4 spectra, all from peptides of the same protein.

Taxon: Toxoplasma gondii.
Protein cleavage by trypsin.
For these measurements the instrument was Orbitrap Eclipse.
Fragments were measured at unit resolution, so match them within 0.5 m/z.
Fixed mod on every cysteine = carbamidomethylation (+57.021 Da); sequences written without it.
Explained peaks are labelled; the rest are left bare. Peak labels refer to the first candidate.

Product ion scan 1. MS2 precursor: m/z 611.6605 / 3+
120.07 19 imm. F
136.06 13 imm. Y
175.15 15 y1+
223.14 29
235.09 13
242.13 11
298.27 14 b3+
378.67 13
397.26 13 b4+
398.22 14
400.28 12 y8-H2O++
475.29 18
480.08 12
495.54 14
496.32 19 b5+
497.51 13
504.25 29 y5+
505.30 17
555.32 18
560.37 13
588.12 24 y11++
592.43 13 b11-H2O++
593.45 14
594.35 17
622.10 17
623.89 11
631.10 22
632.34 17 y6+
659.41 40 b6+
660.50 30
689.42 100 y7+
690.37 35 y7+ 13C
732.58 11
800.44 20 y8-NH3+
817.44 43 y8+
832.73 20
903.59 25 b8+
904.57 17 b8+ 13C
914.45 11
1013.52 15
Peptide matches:
1) VPTVVYPFLQGQGQGSR | 99%

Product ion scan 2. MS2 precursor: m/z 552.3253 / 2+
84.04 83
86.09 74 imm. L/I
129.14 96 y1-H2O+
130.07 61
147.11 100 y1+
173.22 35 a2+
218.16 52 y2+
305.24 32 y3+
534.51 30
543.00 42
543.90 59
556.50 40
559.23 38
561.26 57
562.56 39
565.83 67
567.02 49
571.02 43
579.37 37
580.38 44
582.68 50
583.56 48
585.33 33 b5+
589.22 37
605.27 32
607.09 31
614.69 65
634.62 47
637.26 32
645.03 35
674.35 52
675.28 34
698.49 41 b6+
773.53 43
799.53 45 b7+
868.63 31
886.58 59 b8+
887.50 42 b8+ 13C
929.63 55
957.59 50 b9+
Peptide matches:
1) SIRDLLTSAK | 99%

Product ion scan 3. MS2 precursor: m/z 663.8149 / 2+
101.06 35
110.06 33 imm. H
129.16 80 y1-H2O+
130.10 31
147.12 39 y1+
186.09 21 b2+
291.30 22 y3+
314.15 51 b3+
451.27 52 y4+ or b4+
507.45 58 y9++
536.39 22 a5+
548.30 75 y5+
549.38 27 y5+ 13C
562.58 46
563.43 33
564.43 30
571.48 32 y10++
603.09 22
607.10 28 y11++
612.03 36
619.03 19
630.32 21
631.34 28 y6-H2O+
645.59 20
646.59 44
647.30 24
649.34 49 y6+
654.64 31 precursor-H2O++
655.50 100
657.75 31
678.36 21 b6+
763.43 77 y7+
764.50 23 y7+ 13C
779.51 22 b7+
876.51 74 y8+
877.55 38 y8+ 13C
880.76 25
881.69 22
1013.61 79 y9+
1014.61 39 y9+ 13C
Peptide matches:
1) NAQHLNTPCGSK | 99%

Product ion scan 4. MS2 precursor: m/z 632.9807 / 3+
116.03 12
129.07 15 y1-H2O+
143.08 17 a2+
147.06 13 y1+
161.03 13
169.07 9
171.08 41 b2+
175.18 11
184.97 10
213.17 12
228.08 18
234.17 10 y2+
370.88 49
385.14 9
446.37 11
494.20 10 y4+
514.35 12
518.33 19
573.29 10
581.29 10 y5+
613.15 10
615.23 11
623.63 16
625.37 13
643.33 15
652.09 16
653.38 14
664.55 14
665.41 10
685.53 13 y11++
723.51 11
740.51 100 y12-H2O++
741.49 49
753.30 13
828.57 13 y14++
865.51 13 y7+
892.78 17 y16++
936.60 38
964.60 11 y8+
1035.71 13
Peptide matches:
1) LGASAQNYQVHM[+15.9949]SLFSK | 99%

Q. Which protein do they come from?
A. Rhoptry neck protein RON8 (RON8, S8F1T4).